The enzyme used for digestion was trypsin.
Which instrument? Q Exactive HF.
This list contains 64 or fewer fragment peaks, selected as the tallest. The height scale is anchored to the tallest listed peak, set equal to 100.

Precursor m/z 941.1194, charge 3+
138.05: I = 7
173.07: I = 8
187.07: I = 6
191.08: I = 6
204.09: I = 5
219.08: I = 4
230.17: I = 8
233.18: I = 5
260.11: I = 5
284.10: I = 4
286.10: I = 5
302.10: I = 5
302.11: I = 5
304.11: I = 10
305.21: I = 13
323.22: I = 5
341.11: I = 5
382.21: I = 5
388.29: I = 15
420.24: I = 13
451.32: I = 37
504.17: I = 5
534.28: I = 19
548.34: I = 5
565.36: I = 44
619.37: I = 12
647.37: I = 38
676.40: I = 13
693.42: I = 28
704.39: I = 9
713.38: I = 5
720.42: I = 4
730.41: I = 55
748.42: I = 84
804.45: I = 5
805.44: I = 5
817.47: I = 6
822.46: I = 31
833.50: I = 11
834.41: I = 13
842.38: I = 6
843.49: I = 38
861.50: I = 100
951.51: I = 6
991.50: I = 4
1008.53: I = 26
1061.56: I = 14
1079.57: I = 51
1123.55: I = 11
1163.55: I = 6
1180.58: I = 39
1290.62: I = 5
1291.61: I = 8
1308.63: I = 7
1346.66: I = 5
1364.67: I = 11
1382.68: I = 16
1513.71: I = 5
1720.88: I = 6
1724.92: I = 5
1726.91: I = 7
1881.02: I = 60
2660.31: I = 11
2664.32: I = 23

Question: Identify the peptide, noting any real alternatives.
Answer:
#1 [+304.2071]-DNLTLW[+31.9898]TSDMQGDGEEQNK[+304.2071] - 0.90

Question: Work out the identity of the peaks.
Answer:
internal-GE: 187.07
internal-MQ: 260.11
internal-TSD-18: 286.10
internal-DGE: 302.10
internal-TSD: 304.11
tag ion: 305.21
b1: 420.24
y1: 451.32
b2: 534.28
y2-17: 548.34
y2: 565.36
a3: 619.37
b3: 647.37
y3-17: 676.40
y3: 693.42
a4: 720.42
b4-18: 730.41
b4: 748.42
y4-18: 804.45
y4-17: 805.44
y4: 822.46
a5: 833.50
b5-18: 843.49
b5: 861.50
y5: 951.51
y6-17: 991.50
y6: 1008.53
b6-18: 1061.56
b6: 1079.57
y7: 1123.55
y8-17: 1163.55
y8: 1180.58
y9-18: 1290.62
y9-17: 1291.61
y9: 1308.63
b9-18: 1364.67
b9: 1382.68
b10: 1513.71

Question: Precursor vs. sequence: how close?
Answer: The calculated m/z equals 941.1196; accordingly, the error equals -0.2 ppm.